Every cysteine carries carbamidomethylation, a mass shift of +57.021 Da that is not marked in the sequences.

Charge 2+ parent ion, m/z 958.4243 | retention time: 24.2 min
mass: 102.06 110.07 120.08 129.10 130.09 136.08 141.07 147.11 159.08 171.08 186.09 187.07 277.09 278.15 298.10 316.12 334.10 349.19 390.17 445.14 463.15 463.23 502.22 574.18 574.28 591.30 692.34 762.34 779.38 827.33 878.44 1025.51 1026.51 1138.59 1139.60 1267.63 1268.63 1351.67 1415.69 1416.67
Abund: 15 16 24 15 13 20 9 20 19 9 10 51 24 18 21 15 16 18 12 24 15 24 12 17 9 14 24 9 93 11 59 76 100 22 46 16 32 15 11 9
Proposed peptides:
#1 GEEGEM(ox)ELFVSTQNAMK (prob. 0.99)
Modified residues: oxidation on M6; Elemental formula: C79H126N20O31S2; Calculated mass: 1914.8339 Da; Mass error: +0.1 ppm; Explained intensity: 66%; Residues whose order the peaks leave open: G1-E2, G4-M6
Assignments: [(147.11, "y1+"), (278.15, "y2+"), (349.19, "y3+"), (463.23, "y4+"), (591.30, "y5+"), (692.34, "y6+"), (779.38, "y7+"), (878.44, "y8+"), (1025.51, "y9+"), (1138.59, "y10+"), (1267.63, "y11+"), (187.07, "b2+"), (316.12, "b3+"), (129.10, "y1-H2O+"), (130.09, "y1-NH3+"), (574.28, "y5-NH3+"), (762.34, "y7-NH3+"), (298.10, "b3-H2O+"), (159.08, "a2+"), (186.09, "internal NA"), (277.09, "internal EM(ox)"), (334.10, "internal GEM(ox)"), (390.17, "internal M(ox)EL"), (463.15, "internal EGEM(ox)"), (102.06, "imm(E)"), (120.08, "imm(F)")]

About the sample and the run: enzyme=trypsin. The data come from Orbitrap Exploris 480.